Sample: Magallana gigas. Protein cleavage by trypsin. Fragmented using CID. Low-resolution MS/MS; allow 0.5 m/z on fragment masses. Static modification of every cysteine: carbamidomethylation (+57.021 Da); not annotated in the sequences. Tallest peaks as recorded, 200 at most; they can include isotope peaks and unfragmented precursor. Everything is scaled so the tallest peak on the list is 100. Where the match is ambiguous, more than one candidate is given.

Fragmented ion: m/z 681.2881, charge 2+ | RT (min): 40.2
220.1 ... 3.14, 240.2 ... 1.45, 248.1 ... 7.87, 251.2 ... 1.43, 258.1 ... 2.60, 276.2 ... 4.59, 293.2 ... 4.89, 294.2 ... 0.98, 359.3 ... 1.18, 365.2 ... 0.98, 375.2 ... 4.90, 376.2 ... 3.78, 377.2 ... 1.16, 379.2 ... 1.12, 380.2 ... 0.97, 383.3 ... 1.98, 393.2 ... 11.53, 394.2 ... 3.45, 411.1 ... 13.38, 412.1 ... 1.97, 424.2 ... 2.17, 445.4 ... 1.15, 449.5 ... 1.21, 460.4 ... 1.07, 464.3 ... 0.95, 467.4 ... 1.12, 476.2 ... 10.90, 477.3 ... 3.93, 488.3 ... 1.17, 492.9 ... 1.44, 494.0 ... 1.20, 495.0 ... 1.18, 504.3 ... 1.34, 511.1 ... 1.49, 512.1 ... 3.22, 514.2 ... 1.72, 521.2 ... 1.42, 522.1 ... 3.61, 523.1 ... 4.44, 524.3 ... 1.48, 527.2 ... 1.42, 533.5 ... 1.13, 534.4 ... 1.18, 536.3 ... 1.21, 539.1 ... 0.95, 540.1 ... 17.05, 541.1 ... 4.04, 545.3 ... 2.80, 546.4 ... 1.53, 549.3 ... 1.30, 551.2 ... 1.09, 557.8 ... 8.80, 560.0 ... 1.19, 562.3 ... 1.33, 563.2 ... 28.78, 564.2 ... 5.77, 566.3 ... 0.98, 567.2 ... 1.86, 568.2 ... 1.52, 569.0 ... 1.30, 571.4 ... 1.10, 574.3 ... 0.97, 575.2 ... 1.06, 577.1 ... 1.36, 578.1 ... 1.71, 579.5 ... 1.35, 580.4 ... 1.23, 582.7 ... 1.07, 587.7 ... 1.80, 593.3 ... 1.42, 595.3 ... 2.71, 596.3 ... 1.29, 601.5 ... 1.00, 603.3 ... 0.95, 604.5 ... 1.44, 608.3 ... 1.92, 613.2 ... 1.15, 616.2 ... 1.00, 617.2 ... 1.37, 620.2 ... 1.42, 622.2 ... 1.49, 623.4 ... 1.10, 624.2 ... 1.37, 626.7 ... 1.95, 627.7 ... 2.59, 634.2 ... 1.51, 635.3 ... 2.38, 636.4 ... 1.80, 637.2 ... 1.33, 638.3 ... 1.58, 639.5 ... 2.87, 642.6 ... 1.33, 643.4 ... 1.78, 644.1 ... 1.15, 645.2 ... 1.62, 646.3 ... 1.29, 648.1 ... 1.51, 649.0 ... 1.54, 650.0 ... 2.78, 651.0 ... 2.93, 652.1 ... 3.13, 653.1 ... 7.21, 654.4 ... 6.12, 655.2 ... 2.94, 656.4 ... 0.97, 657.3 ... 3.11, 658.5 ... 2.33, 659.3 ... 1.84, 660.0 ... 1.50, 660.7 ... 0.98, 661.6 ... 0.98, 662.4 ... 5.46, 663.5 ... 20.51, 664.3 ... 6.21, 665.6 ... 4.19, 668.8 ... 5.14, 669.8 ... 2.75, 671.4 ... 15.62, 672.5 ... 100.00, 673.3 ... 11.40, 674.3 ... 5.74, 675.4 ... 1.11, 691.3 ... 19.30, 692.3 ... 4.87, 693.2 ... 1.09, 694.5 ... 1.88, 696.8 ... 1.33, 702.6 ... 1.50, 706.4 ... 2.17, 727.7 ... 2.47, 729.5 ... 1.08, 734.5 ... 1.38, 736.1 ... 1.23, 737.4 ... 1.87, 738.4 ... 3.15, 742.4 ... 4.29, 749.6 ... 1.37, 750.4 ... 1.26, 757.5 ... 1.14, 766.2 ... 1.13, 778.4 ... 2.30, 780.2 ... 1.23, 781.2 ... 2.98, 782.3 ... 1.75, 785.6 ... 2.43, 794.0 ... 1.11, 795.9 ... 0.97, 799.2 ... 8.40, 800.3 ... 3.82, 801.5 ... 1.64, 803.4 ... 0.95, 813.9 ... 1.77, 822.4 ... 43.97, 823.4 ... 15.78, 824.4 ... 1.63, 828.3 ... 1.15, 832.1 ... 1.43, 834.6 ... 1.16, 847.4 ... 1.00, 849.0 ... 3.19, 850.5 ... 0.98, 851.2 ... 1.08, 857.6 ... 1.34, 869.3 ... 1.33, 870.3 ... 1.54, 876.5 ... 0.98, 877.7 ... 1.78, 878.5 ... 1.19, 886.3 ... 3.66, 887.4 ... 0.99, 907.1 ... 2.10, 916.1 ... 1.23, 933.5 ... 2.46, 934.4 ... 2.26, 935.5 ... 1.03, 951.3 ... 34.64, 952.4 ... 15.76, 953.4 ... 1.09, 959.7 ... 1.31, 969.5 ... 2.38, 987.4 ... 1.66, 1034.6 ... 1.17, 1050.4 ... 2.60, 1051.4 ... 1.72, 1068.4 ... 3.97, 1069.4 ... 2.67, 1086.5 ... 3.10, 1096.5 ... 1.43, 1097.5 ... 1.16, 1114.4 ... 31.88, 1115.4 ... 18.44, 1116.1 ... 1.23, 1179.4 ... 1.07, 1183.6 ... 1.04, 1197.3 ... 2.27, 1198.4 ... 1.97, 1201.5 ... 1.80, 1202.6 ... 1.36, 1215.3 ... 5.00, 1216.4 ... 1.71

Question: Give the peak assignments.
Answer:
y2 276.2
y3 375.2
y4 476.2
y5 563.2
y6 691.3
y7 822.4
y8 951.3
y9 1114.4
y9++ 557.8
b2 248.1
b3 411.1
b4 540.1
b6 799.2
b7 886.3
b9 1086.5
y2-H2O 258.1
y5-H2O 545.3
y8-H2O 933.5
b3-H2O 393.2
b4-H2O 522.1
b5-H2O 653.1
b6-H2O 781.2
b9-H2O 1068.4
a2 220.1
a4 512.1
precursor-H2O++ 672.5
b3-H2O M+1 394.2
b3 M+1 412.1
y4 M+1 477.3
b4 M+1 541.1
y5 M+1 564.2
y6 M+1 692.3
b6-H2O M+1 782.3
b6 M+1 800.3
y7 M+1 823.4
b7 M+1 887.4
y8 M+1 952.4
y9 M+1 1115.4

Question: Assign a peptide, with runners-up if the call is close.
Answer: CSYEMQSTVEK
Certainty: almost certain, 99%
Runners-up: none

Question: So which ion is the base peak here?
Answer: The ion precursor-H2O++ gives the peak at m/z 672.5; it corresponds to the whole peptide after loss of water.

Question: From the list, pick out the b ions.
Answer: b2, b3, b4, b6, b7 and b9.